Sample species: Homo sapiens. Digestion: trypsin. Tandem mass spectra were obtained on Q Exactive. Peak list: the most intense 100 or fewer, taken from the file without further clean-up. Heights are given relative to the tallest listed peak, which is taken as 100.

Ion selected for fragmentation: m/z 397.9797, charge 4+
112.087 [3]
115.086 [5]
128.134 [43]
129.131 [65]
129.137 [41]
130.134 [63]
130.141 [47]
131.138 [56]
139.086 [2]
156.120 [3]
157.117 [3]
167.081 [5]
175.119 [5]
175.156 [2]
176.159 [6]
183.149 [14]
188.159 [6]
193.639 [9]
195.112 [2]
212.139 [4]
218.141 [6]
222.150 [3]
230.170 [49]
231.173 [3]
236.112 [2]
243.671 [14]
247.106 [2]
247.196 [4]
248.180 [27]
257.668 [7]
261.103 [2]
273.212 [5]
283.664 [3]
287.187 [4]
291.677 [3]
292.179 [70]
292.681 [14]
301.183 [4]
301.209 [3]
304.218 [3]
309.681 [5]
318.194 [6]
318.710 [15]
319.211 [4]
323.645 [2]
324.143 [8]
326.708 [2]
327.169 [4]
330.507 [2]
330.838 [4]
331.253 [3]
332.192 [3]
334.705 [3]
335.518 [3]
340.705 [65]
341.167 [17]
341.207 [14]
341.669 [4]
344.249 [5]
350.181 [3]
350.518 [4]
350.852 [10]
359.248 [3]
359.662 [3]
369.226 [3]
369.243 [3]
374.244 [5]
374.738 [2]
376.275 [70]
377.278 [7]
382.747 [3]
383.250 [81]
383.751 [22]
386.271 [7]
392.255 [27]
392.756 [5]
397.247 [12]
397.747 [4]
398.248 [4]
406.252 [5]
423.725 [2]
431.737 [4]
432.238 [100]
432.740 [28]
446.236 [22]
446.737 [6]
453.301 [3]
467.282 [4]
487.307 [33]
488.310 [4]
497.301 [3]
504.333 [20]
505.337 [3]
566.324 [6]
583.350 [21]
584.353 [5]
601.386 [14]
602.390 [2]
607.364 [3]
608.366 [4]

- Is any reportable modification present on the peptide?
  Yes: a TMT 6/10/11-plex tag on the N-terminus, phosphorylation on S3 and a TMT 6/10/11-plex tag on K9.

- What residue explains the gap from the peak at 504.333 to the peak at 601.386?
  Observed 97.053, residue mass 97.053, matched to proline (P).

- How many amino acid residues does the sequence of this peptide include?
  It contains 9 residues.

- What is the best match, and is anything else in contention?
  [+229.1629]-RQS[+79.9663]PLPPQK[+229.1629]
Est. probability: 0.99

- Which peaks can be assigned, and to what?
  [(112.09, "Imm-R-17"), (128.13, "tag reporter"), (129.13, "tag reporter"), (129.14, "tag reporter"), (130.13, "tag reporter"), (130.14, "tag reporter"), (131.14, "tag reporter"), (193.64, "b1(2+)"), (230.17, "intact tag"), (231.17, "intact tag iso1"), (257.67, "b2(2+)"), (292.18, "b3-98(2+)"), (292.68, "b3-98(2+) iso1"), (340.71, "b4-98(2+)"), (341.17, "b3(2+)"), (341.21, "b4-98(2+) iso1"), (341.67, "b3(2+) iso1"), (359.25, "y1-17"), (376.28, "y1"), (377.28, "y1 iso1"), (386.27, "b1"), (446.24, "b5(2+)"), (446.74, "b5(2+) iso1"), (487.31, "y2-17"), (488.31, "y2-17 iso1"), (497.30, "b2-17"), (504.33, "y2"), (505.34, "y2 iso1"), (583.35, "b3-98"), (584.35, "b3-98 iso1"), (601.39, "y3"), (602.39, "y3 iso1")]

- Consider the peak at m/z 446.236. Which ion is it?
  The ion at m/z 446.236 is b5(2+), corresponding to the first 5 residues (RQSPL), charge 2+.